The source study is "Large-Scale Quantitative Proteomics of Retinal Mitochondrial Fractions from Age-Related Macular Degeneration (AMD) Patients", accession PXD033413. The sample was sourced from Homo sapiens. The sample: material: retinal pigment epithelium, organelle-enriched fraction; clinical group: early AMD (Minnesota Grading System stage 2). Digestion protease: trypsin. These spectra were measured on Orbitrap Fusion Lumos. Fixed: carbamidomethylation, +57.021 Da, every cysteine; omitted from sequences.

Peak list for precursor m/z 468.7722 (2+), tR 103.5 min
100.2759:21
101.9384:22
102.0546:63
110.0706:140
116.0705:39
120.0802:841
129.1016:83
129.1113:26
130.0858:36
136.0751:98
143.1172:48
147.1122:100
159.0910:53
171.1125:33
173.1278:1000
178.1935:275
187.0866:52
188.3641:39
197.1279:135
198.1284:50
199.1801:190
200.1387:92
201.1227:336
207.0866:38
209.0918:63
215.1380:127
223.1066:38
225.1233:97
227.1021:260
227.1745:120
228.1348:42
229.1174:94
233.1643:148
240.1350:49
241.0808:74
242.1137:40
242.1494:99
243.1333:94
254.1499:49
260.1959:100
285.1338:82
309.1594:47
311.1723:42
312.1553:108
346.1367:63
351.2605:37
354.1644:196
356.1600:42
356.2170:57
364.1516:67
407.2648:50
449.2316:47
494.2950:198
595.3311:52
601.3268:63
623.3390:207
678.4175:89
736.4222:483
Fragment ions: {"y1": 147.1122, "y2": 260.1959, "y3": 407.2648, "y4": 494.2950, "y5": 623.3390, "y6": 736.4222, "b2": 201.1227, "y1-H2O": 129.1016, "y1-NH3": 130.0858, "a2": 173.1278, "int(LL-CO)": 199.1801, "int(LE-CO)": 215.1380, "int(LE-H2O)": 225.1233, "int(LL)": 227.1745, "int(LE)": 243.1333, "int(ESF-H2O)": 346.1367, "int(LLE)": 356.2170, "int(ESF)": 364.1516, "imm E": 102.0546, "imm F": 120.0802}
Rank 1: SLLESFLK [near certain, 99%]
Mods: none
Molecular formula: C44H73N9O13
Mass error: -3.1 ppm
Explained intensity: 60%
Cleavages seen: 6 of 7
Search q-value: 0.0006
Source protein: Sorting nexin-19 (SNX19, Q92543)
Residues the ladder does not order: S1-L2